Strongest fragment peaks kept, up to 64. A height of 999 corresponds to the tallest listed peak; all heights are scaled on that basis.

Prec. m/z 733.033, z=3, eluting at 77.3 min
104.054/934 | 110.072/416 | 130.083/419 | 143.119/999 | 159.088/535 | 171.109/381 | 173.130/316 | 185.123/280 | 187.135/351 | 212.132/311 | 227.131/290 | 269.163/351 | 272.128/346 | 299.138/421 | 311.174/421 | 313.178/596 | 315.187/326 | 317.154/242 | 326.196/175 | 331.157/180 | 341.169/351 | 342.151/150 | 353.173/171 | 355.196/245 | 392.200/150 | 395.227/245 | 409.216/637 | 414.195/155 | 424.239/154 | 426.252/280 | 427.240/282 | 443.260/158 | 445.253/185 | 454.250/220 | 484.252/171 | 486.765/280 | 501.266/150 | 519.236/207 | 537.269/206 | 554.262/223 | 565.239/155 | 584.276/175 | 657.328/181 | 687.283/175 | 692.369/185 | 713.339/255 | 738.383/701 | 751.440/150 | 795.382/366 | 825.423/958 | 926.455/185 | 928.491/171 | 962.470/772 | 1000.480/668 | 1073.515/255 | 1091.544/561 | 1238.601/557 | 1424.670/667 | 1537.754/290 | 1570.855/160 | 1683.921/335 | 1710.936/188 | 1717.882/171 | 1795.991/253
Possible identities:
1. GIMGTSILWFEHSPSQPGPR [strong]
Monoisotopic mass: 2196.0786 Da | Share of listed intensity explained: 41% | Bonds covered: 8 of 19 | Protein match: 4-alpha-glucanotransferase (Cgl2297, Q8NNA7) | Taxon: Corynebacterium glutamicum | Stretches of unproven order: G1-I7, P14-Q16, P17-R20
Explained peaks: 104.054 [M immonium] | 110.072 [H immonium] | 143.119 [a2] | 341.169 [b4-H2O] | 409.216 [y4-NH3] | 426.252 [y4] | 537.269 [y5-NH3] | 738.383 [y7] | 825.423 [y8] | 926.455 [b17-NH3++] | 962.470 [y9] | 1073.515 [y10-H2O] | 1091.544 [y10] | 1238.601 [y11] | 1424.670 [y12] | 1537.754 [y13]

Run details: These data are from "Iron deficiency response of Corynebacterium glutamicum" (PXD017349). organism=Corynebacterium glutamicum ATCC 13032. Experimental condition: strain: ATCC 13032; genotype: wild type; material: cells; medium: glucose minimal medium; time: late exponential phase; treatment: regular iron; dose: 36 µM iron. The digestion used trypsin. Acquired on TripleTOF 6600.